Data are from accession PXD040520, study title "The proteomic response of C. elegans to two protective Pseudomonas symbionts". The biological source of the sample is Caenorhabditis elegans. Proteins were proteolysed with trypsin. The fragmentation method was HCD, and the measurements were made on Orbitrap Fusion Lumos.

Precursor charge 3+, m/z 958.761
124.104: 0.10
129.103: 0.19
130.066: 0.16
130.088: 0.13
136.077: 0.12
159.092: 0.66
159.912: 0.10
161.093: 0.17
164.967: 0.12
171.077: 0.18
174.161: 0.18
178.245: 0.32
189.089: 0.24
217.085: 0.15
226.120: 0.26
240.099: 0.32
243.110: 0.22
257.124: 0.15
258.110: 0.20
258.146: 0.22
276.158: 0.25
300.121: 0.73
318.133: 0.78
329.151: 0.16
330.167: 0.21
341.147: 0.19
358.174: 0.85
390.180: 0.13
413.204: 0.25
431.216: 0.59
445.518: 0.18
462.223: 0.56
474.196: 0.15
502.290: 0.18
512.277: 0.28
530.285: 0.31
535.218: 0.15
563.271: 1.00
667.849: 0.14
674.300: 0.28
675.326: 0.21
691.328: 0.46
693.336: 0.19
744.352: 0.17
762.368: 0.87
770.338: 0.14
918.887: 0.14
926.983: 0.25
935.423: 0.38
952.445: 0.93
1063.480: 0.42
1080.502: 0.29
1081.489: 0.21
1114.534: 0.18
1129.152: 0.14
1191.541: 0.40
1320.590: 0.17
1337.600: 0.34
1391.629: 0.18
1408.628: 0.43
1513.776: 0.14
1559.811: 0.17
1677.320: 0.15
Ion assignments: 276.16 (y2); 462.22 (y4); 563.27 (y5); 691.33 (y6); 762.37 (y7); 952.45 (y8); 1080.50 (y9); 1337.60 (y11); 1408.63 (y12); 189.09 (b2); 318.13 (b3); 431.22 (b4); 530.29 (b5); 129.10 (y1-H2O); 130.09 (y1-NH3); 258.15 (y2-H2O); 130.07 (y2-NH3²⁺); 674.30 (y6-NH3); 744.35 (y7-H2O); 935.42 (y8-NH3); 1063.48 (y9-NH3); 1191.54 (y10-NH3); 1320.59 (y11-NH3); 1391.63 (y12-NH3); 171.08 (b2-H2O); 300.12 (b3-H2O); 413.20 (b4-H2O); 512.28 (b5-H2O); 161.09 (a2); 502.29 (a5); 217.09 (internal SE); 240.10 (internal QE-H2O); 243.11 (internal NQ); 257.12 (internal QQ); 258.11 (internal QE); 330.17 (internal SEL); 358.17 (internal AQTG); 390.18 (internal QW(kyn)A); 535.22 (internal YNQE); 136.08 (Y immonium); 159.09 (W immonium)
Rank 1: TSELVYNQESEWAEQQW(kyn)AQTGEEK 90%
PTMs: oxidation to kynurenine on W17
Monoisotopic mass: 2873.2628 Da
Share of listed intensity explained: 79%
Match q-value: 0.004
Protein's organism: Caenorhabditis elegans
Measured neutral mass: 2873.261 Da